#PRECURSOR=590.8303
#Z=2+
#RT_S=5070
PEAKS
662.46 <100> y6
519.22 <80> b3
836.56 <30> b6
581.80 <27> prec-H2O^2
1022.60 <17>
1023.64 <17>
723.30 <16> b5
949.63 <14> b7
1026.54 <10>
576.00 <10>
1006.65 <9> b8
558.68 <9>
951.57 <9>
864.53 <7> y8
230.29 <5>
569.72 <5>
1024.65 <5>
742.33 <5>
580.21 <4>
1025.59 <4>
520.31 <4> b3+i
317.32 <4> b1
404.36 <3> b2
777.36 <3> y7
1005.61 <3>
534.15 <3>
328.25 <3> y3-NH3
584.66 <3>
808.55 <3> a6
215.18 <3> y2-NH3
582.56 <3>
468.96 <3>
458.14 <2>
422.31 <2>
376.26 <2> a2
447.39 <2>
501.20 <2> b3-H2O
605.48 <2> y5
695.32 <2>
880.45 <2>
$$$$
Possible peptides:
1. [TMT6plex]-SSDGFLIGR, probability 0.99
Mods: a TMT 6/10/11-plex tag on the N-terminus
Elemental formula: C49[13C]4H86N13[15N]O16
Calculated monoisotopic mass: 1179.6451 Da
Error: +0.8 ppm
Matched intensity: 72%
Backbone bonds with an ion: 8 of 8
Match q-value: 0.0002
Protein match: Hapless 2 (PAPYR_8205, A0ABQ8UEL8)
Species: Paratrimastix pyriformis
Observed mass: 1179.646 Da
Residues whose order the peaks leave open: none

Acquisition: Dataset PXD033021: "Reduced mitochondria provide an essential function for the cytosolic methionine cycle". Sample source (organism): Paratrimastix pyriformis. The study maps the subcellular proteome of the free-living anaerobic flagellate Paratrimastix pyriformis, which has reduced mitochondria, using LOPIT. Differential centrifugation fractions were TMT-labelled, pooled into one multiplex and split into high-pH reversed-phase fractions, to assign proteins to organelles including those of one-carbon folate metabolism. Recorded for this sample: material: cells; tmt channels: differential centrifugation subcellular fractions (LOPIT). The digest was prepared with trypsin. Fragmentation by CID; spectra measured on Orbitrap Fusion. MS2 resolution: low (0.5 m/z tolerance).